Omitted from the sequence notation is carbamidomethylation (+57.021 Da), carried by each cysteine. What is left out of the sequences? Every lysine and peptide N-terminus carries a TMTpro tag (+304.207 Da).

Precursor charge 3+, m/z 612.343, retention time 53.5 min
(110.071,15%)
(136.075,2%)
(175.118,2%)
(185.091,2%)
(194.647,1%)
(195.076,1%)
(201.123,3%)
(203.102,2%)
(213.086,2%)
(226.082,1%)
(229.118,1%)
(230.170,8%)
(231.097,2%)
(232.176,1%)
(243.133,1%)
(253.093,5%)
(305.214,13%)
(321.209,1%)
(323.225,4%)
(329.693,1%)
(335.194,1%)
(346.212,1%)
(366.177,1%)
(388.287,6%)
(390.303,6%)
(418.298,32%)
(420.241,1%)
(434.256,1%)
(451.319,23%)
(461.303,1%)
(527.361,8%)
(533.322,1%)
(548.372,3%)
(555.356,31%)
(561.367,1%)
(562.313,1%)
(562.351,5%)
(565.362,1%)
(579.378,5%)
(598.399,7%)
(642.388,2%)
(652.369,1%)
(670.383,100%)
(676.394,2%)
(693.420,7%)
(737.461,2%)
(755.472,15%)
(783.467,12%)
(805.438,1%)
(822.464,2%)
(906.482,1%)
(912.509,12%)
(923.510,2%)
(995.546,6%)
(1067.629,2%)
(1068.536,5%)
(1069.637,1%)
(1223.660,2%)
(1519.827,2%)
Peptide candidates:
1. LHDIETENQK, 99%
Molecular formula: C67[13C]14H133N17[15N]4O26; Bond coverage: 9 of 9; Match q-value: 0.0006; Protein match: Homeobox protein cut-like 1 (Cux1, P53564); Protein positions: 108-117; Observed mass: 1834.007 Da; Order not fixed by the main ion series: none
Annotated peaks: 451.319 [y1] | 579.378 [y2] | 693.420 [y3] | 822.464 [y4] | 923.510 [y5] | 418.298 [b1] | 555.356 [b2] | 670.383 [b3] | 783.467 [b4] | 912.509 [b5] | 561.367 [y2-H2O] | 562.351 [y2-NH3] | 676.394 [y3-NH3] | 805.438 [y4-NH3] | 906.482 [y5-NH3] | 652.369 [b3-H2O] | 995.546 [b6-H2O] | 390.303 [a1] | 527.361 [a2] | 642.388 [a3] | 755.472 [a4] | 201.123 [int. DI-CO] | 203.102 [int. ET-CO] | 213.086 [int. ET-H2O] | 229.118 [int. DI] | 231.097 [int. ET] | 243.133 [int. IE] | 253.093 [int. HD] | 366.177 [int. HDI] | 110.071 [imm(H)] | 305.214 [tag ion]

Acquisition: This one is from Mus musculus. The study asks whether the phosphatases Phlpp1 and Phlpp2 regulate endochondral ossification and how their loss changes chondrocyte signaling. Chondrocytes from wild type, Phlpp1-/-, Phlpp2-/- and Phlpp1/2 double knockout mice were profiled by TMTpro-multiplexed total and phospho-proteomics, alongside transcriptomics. Protease used: trypsin. The data come from Orbitrap Fusion Lumos.